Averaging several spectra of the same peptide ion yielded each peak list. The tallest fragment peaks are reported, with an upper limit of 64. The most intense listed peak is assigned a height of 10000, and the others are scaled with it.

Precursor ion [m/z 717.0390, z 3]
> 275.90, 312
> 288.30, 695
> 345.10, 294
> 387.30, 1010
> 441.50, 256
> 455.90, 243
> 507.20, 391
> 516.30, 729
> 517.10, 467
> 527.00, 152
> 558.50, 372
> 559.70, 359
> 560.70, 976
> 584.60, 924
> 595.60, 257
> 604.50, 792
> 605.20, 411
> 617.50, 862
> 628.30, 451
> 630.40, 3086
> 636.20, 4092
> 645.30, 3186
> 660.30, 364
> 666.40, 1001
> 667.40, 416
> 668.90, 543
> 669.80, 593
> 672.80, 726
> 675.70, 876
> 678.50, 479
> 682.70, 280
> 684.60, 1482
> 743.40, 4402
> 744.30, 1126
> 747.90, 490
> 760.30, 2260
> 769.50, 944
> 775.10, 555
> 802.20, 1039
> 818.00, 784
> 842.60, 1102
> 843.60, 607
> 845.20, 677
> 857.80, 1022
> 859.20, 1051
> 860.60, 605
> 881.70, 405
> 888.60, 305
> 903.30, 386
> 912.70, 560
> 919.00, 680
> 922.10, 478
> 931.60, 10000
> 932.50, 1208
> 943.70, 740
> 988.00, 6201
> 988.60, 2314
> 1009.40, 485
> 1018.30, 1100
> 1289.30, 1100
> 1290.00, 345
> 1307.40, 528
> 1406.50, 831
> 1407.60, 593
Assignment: LPVDDYVTDTSTVLDQVIR [high, 99%]
Explained intensity: 56%
Bonds covered: 11 of 18
From protein: RQC trigger complex helicase rqt2 (rqt2, O60072)
Residues the ladder does not order: L1-V7, D9-T10
What each peak is: b17²⁺ at 931.60; b18²⁺ at 988.00; y6 at 743.40; b12-H2O²⁺ at 645.30; y5 at 630.40; b14²⁺ at 760.30; y6 isotope at 744.30; y7 at 842.60; b9 or y18²⁺ at 1018.30; b7 at 802.20; y3 at 387.30; b10²⁺ at 560.70; b13 at 1406.50; b15²⁺ at 818.00; y8 at 943.70; y2 at 288.30; y7 isotope at 843.60; b13 isotope at 1407.60; b12 at 1307.40; b8 at 903.30

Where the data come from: Taxonomy: Schizosaccharomyces pombe. Spectra were acquired by CID fragmentation. The fragment scans are low resolution (about ±0.5 m/z).